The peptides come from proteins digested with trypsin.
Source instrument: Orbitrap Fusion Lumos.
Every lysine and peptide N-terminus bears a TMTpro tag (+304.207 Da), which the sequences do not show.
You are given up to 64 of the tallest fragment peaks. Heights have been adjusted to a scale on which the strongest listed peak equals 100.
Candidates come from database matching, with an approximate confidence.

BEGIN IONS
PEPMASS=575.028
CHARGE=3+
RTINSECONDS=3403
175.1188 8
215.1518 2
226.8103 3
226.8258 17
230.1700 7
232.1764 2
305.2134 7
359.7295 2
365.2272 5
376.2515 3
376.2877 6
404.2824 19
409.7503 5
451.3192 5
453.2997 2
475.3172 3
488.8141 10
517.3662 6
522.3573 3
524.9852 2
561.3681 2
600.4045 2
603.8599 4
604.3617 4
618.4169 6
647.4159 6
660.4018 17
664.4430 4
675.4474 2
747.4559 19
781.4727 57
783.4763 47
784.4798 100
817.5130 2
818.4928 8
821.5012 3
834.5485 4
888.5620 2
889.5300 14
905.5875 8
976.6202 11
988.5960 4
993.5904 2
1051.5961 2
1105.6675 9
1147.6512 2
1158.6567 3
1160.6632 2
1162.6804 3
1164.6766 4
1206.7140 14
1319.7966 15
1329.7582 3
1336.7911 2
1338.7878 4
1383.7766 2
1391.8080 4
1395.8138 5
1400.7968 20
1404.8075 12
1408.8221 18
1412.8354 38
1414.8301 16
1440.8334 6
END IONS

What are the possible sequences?
VLTEAAVAGKR [very high, 99%]

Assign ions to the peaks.
175.1188 (y1); 305.2134 (intact tag); 359.7295 (y4-17^2); 376.2877 (a1); 404.2824 (b1); 453.2997 (y6^2); 488.8141 (y7^2); 517.3662 (b2); 561.3681 (AGK internal); 600.4045 (b3-18); 603.8599 (y9^2); 604.3617 (y9^2+i); 618.4169 (b3); 647.4159 (y3-17); 660.4018 (y10^2); 664.4430 (y3); 747.4559 (b4); 818.4928 (b5); 834.5485 (y5); 888.5620 (y6-17); 889.5300 (b6); 905.5875 (y6); 976.6202 (y7); 988.5960 (b7); 1105.6675 (y8); 1206.7140 (y9); 1319.7966 (y10)

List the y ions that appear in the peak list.
y1, y3, y5, y6, y7, y8, y9 and y10.

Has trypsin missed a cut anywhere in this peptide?
n = 1; after K10.